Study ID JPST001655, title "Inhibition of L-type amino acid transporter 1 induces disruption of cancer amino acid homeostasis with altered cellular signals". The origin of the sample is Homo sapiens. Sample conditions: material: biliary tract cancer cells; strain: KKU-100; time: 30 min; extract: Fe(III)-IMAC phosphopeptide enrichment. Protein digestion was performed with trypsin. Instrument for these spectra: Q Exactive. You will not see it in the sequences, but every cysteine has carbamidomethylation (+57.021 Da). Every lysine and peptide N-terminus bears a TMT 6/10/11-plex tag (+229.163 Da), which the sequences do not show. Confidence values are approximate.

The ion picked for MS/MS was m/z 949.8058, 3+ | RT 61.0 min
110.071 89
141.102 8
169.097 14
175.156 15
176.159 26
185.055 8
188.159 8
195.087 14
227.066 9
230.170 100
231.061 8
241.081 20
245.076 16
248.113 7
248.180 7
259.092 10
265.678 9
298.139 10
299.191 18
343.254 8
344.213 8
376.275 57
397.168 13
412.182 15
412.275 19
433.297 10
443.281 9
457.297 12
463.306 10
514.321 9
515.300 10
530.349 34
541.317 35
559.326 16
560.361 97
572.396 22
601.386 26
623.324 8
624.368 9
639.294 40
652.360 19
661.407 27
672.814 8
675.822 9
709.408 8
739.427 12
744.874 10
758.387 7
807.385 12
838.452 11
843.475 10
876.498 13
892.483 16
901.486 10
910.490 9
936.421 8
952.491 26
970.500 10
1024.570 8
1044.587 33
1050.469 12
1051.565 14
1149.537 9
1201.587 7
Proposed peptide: S[+79.9663]LEPAENVHGAGGGAFPASQTPSK - secure, 99%
Molecular formula: C115[13C]8H194N31[15N]2O42P
Mass error: -1.8 ppm
Matched intensity: 60%
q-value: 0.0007
Protein: Proto-oncogene tyrosine-protein kinase Src (SRC, P12931)
Residues: 17-40
Protein's organism: Homo sapiens
Measured neutral mass: 2846.396 Da
Fragment annotation: 230.170 = intact tag; 560.361 = y3; 110.071 = immonium H; 376.275 = y1; 639.294 = b3; 541.317 = b3-H3PO4; 1044.587 = y8; 661.407 = y4; 952.491 = b7-H3PO4; 412.275 = b2-H3PO4; 412.182 = internal PAEN; 195.087 = internal HG; 1051.565 = b8-H3PO4; 169.097 = internal PA; 397.168 = b1; 876.498 = y6; 1050.469 = b7; 807.385 = b5; 838.452 = b6-H3PO4; 298.139 = internal EPA; 463.306 = y2; 1149.537 = b8; 709.408 = b5-H3PO4; 141.102 = internal PA-CO; 936.421 = b6; 623.324 = b10-H3PO4++